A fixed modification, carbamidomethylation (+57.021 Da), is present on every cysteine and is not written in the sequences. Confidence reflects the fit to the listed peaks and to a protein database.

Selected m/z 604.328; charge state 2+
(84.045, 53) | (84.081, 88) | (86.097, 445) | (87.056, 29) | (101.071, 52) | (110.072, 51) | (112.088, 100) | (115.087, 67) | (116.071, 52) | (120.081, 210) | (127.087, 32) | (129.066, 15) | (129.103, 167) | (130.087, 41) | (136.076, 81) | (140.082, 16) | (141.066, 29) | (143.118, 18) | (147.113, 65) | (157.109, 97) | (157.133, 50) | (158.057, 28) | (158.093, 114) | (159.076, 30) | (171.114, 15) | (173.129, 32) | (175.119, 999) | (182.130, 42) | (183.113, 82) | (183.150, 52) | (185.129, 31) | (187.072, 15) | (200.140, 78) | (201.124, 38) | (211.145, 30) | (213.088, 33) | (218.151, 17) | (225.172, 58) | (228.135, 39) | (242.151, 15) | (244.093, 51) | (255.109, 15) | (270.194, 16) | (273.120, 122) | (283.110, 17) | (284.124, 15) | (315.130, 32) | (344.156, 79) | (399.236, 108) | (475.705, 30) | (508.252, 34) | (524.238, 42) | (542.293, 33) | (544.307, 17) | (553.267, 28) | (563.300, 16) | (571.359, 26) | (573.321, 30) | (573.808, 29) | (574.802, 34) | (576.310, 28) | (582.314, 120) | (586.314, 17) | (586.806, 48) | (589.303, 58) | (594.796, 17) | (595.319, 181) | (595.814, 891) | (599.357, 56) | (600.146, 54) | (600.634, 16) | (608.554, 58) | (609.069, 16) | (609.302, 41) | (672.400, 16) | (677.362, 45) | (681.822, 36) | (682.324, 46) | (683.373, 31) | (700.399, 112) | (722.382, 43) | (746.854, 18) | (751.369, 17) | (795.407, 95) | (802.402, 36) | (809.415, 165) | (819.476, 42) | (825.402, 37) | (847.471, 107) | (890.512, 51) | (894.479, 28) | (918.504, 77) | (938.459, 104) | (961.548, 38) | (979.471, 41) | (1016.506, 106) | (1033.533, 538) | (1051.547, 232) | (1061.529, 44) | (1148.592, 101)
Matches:
  RLESLTFADR - 99%
PTMs: none
Molecular formula: C52H86N16O17
Calculated mass: 1206.6357 Da
Backbone bonds with an ion: 9 of 9
Order not fixed by the main ion series: none
Marked peaks:
  175.119 y1 +R
  508.252 y4 +FAD
  609.302 y5 +T
  722.382 y6 +L
  809.415 y7 +S
  938.459 y8 +E
  1051.547 y9 +L
  270.194 b2 +RL
  399.236 b3 +E
  599.357 b5 +SL
  700.399 b6 +T
  847.471 b7 +F
  918.504 b8 +A
  1033.533 b9 +D
  157.109 y1-H2O
  158.093 y1-NH3
  273.120 y2-NH3
  344.156 y3-NH3
  683.373 b6-NH3
  1016.506 b9-NH3
  571.359 a5
  672.400 a6
  819.476 a7
  890.512 a8
  595.319 precursor-H2O 2+
  595.814 precursor-NH3 2+
  159.076 AD-CO internal
  173.129 SL-CO internal
  183.113 SL-H2O internal
  187.072 AD internal
  201.124 SL internal
  84.045 immonium E-H2O
  86.097 immonium L/I
  112.088 immonium R-NH3
  120.081 immonium F

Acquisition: Sample source (organism): Burkholderia sp. H5.7(2011). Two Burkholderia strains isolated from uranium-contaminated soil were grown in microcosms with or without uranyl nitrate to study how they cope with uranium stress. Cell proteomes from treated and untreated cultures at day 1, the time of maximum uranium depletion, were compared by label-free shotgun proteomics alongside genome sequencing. Conditions of this sample: strain: SRS-46; genome: SAMN08567954; material: cells; treatment: untreated (no uranium); dose: 0 µM uranium; time: 1 day; medium: 4 M medium with 0.04% yeast extract. The proteins underwent trypsin digestion. The instrument used was Q Exactive.